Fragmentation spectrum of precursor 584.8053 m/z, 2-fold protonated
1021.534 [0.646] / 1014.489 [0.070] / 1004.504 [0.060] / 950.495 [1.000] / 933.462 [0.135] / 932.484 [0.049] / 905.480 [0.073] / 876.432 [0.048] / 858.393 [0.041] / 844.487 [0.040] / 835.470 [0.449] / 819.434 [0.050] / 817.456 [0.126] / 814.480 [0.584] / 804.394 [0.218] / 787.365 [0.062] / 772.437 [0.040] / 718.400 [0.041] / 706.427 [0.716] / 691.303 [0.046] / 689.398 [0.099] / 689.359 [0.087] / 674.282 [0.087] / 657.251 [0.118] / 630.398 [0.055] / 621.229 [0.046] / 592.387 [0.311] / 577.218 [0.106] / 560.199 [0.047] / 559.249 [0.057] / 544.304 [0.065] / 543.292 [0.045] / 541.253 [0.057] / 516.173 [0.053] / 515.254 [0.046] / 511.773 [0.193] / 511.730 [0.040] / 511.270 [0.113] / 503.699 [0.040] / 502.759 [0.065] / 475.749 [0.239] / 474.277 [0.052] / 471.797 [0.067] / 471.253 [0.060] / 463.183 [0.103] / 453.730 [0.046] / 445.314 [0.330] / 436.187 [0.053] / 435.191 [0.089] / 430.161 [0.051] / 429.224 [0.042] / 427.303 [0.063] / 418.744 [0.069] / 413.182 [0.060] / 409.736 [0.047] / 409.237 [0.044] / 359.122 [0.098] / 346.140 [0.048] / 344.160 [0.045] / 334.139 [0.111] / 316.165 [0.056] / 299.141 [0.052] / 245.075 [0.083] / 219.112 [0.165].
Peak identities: 445.314 y3 +K[Carbamidomethyl]LK, 592.387 y4 +F, 706.427 y5 +N, 835.470 y6 +E, 950.495 y7 +D, 475.749 y7(2+), 1021.534 y8 +A, 511.270 y8(2+), 219.112 b2 +FA, 334.139 b3 +D, 463.183 b4 +E, 577.218 b5 +N, 427.303 y3-H2O, 689.398 y5-NH3, 817.456 y6-H2O, 409.237 y6-H2O(2+), 932.484 y7-H2O, 933.462 y7-NH3, 1004.504 y8-NH3, 502.759 y8-NH3(2+), 560.199 b5-NH3, 435.191 a4, 245.075 int DE, 359.122 int DEN
Proposed peptides:
#1 FADENFK[Carbamidomethyl]LK - 65%
#2 FADENFKLK[Carbamidomethyl] - 5%
#3 something unlisted - 30%

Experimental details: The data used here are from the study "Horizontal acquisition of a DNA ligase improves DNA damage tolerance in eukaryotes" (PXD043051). The origin of the sample is Adineta vaga. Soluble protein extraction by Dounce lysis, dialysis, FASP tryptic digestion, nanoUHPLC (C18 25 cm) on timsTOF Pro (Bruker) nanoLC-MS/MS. Conditions of this sample: material: whole animal soluble protein extract. Digestion of the proteins employed trypsin. The spectra were recorded on timsTOF Pro.